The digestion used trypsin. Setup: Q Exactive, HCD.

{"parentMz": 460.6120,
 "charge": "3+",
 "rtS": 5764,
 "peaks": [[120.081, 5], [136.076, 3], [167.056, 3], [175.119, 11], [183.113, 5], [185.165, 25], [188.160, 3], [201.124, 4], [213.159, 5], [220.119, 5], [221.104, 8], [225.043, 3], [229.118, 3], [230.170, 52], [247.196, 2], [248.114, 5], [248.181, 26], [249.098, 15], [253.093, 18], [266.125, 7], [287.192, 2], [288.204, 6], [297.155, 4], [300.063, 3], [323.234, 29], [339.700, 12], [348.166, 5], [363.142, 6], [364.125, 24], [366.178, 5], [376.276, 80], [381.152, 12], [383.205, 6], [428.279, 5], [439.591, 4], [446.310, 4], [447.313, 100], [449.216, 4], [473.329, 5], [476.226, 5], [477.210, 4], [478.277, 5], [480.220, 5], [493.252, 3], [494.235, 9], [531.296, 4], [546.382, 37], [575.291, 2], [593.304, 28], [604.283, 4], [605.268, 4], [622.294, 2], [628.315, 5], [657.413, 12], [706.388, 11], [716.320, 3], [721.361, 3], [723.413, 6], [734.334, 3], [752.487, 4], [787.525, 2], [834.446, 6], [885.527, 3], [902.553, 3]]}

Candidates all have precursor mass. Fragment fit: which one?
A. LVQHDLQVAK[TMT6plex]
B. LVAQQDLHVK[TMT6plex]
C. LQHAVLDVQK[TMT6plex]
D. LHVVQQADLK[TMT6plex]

Select A (LVQHDLQVAK[TMT6plex]).

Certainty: 0.99
Ion assignments: 185.165 -> a2, 201.124 -> DL-CO internal, 213.159 -> b2, 229.118 -> DL internal, 230.170 -> cleaved tag, 253.093 -> HD internal, 266.125 -> QH internal, 297.155 -> b5²⁺, 366.178 -> HDL internal, 376.276 -> y1, 381.152 -> QHD internal, 447.313 -> y2, 478.277 -> b4, 480.220 -> VQHD internal, 494.235 -> QHDL internal, 546.382 -> y3, 575.291 -> b5-H2O, 593.304 -> b5, 657.413 -> y4-NH3, 706.388 -> b6, 787.525 -> y5, 834.446 -> b7, 885.527 -> y6-NH3, 902.553 -> y6